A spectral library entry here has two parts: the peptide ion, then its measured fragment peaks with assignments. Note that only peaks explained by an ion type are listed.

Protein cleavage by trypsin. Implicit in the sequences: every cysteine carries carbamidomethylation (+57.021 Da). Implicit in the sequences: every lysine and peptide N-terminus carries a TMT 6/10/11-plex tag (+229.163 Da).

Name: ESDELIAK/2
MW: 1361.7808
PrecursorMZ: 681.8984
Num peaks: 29
203.0657 2 internal SD
230.1697 100 whole tag
243.1335 2 internal EL
245.0761 2 internal DE
331.2169 25 a1
332.1077 6 internal SDE
358.1601 2 internal DEL
359.2119 36 b1
376.2748 52 y1
418.2491 5 a2
445.1914 6 internal SDEL
446.2438 10 b2
447.3117 63 y2
543.2603 3 b3-H2O
560.3958 27 y3
561.2705 67 b3
662.3182 11 a4
672.8909 9 precursor-H2O++
673.4798 15 y4
690.3127 52 b4
775.4017 12 a5
784.5104 4 y5-H2O
785.3838 1 b5-H2O
802.5215 20 y5
803.3967 48 b5
888.4862 5 a6
916.4802 26 b6
987.5166 12 b7
1004.5804 12 y7
How sure: secure, 99%

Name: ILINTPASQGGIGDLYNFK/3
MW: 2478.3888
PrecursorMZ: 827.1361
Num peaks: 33
136.0754 19 imm Y
141.1019 9 internal PA-CO
143.1177 9 internal GI-CO
169.0968 17 internal PA
171.1125 7 internal GI
186.0871 6 internal QG
198.0867 8 internal NT-H2O
216.0973 9 internal NT
228.1333 7 internal IN
230.1696 85 whole tag
238.1180 10 internal PAS-H2O
256.1287 11 internal PAS
286.1385 13 internal IGD
315.2585 15 a1
343.2532 38 b1
376.2746 100 y1
384.1864 9 internal NTPA
456.3368 64 b2
523.3428 55 y2
569.4197 60 b3
620.3586 10 y3-NH3
637.3851 64 y3
683.4630 76 b4
756.5155 21 a5
766.4986 22 b5-H2O
784.5099 99 b5
800.4477 60 y4
913.5314 19 y5
952.6002 19 b7
1028.5551 8 y6
1039.6343 9 b8
1085.5795 28 y7
1281.7335 8 b11
How sure: secure, 99%

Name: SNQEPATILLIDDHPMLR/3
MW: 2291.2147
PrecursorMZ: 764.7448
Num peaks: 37
110.0715 15 imm H
141.1021 4 internal PA-CO
169.0973 9 internal PA
175.1190 14 y1
197.1285 5 internal TI-H2O
199.1803 9 internal IL-CO
215.1385 3 internal TI
227.1755 4 internal IL
229.1004 4 internal PM
230.1698 15 whole tag
235.1184 5 internal HP
252.1340 40 internal PAT-H2O
270.1447 12 internal PAT
384.6938 4 y6++
419.2404 4 y3
431.2453 8 b2
479.2450 9 internal HPML
498.7498 4 y8++
499.2708 7 y4-NH3
516.2958 36 y4
531.3077 4 a3
559.3027 23 b3
653.3544 85 y5
660.3484 15 a4
688.3453 100 b4
768.3811 17 y6
828.4402 4 a6
856.4341 17 b6
883.4088 17 y7
929.4845 3 a7
939.4717 37 b7-H2O
957.4816 23 b7
996.4912 18 y8
1070.5660 10 b8
1109.5756 15 y9
1183.6495 5 b9
1222.6597 11 y10
How sure: secure, 99%